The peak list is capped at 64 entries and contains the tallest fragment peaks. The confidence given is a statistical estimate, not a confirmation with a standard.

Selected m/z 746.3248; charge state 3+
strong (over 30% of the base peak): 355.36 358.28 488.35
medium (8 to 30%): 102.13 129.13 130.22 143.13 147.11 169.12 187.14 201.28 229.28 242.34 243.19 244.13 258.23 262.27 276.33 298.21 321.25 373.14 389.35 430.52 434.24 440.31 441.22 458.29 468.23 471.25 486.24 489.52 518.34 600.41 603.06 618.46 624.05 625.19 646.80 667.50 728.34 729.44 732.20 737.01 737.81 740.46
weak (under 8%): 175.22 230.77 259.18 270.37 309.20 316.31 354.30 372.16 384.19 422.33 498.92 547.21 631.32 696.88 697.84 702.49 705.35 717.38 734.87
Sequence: EGEGIEEC(cam)SGTEVKEDPESR
Posterior probability: 99%
Modifications: carbamidomethylation on C8
Molecular formula: C88H141N25O41S
Calculated mass: 2235.9438 Da
Precursor error: +3.9 ppm
Intensity explained: 34%
Protein match: Protein 4.1 (Epb41, P48193)
Location: 174-193
Neutral mass: 2235.953 Da
Order taken from the database: E1-G2, E6-C8, G10-K14, E15-D16, P17-E18
Peak identities:
175.22 y1 +R
262.27 y2 +S
488.35 y4 +PE
732.20 y6 +ED
624.05 y11^2
667.50 y12^2 +S
187.14 b2 +EG
316.31 b3 +E
373.14 b4 +G
486.24 b5 +I
169.12 b2-H2O
298.21 b3-H2O
468.23 b5-H2O
102.13 a1
740.46 prec-H2O^3
489.52 y4 13C

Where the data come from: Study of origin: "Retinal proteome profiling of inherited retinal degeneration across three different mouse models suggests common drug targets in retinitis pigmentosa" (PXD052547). Sample: Mus musculus. The study profiles the retinal proteome of three inherited retinal degeneration mouse models (rd10, RhoP23H/WT and Rpe65 knockout) against age- and sex-matched wild-type mice to find shared disease pathways and drug targets in retinitis pigmentosa. Cohorts were raised at two institutions and measured in three facilities with data-dependent or data-independent acquisition. The runs here are P23H heterozygous retinas from one data-dependent acquisition cohort. Sample conditions: material: retina; genotype: RhoP23H/WT heterozygous; health: retinitis pigmentosa model (autosomal dominant). Protease: trypsin. Instrument and fragmentation method: Orbitrap Fusion Lumos, HCD. Expect fragment mass errors of up to 0.5 m/z.